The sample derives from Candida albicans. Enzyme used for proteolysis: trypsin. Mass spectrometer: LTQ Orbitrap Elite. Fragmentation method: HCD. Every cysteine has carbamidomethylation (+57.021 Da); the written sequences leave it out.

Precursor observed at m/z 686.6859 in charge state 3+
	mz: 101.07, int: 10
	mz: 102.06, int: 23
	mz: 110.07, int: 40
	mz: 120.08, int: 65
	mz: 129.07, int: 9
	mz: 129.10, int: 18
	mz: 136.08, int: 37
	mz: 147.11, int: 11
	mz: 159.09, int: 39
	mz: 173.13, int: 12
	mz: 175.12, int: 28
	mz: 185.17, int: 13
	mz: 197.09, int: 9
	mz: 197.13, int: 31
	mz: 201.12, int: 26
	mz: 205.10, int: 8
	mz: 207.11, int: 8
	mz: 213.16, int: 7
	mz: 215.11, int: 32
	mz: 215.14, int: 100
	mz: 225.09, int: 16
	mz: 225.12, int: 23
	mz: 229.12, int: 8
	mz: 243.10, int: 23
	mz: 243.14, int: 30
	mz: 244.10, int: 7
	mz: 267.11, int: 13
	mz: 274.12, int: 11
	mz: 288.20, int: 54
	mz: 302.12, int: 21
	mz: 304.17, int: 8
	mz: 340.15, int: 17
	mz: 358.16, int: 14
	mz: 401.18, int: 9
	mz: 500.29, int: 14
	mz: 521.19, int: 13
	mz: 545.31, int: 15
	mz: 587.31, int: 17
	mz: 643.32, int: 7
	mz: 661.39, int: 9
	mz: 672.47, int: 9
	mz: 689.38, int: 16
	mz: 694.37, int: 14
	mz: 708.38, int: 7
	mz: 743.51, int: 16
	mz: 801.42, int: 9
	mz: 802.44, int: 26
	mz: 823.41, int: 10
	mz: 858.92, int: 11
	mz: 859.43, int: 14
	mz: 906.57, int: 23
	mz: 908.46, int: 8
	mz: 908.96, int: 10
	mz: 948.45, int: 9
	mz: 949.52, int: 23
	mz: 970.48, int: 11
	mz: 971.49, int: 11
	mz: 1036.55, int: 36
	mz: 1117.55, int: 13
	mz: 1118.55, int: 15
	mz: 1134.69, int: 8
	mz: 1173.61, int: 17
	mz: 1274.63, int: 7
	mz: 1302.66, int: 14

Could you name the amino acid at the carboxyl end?
Arginine, i.e. R.

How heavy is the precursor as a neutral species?
2057.036 Da, obtained as 3 × (m/z − 1.00728).

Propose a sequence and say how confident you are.
ELVDWIEHSFGSIQELR (prob. 99%)

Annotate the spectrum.
imm. Q 101.07
a1 102.06
imm. H 110.07
imm. F 120.08
imm. W 159.09
internal SI-CO 173.13
y1 175.12
internal LV-CO 185.17
internal SI 201.12
internal FG 205.10
internal LV 213.16
internal VD 215.11
a2 215.14
b2-H2O 225.12
b2 243.14
internal EH 267.11
internal DW-CO 274.12
y2 288.20
internal DW 302.12
internal VDW 401.18
y4 545.31
y10 2+ 587.31
b5 643.32
y12 2+ 708.38
y13 2+ 801.42
y7 802.44
y14 2+ 858.92
y14 2+ M+1 859.43
y15 2+ 908.46
y15 2+ M+1 908.96
y8 949.52
y9 1036.55
y10 1173.61
y11 1302.66

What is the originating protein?
Mitochondrial 37S ribosomal protein MRP1 (CAALFM_C301850WA, A0A1D8PJB1), residues 167 to 183.

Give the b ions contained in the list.
b2 and b5.

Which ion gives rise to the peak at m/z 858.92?
mz=858.92; ion=y14 2+; description=the last 14 residues (DWIEHSFGSIQELR), charge 2+

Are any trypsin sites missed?
None present.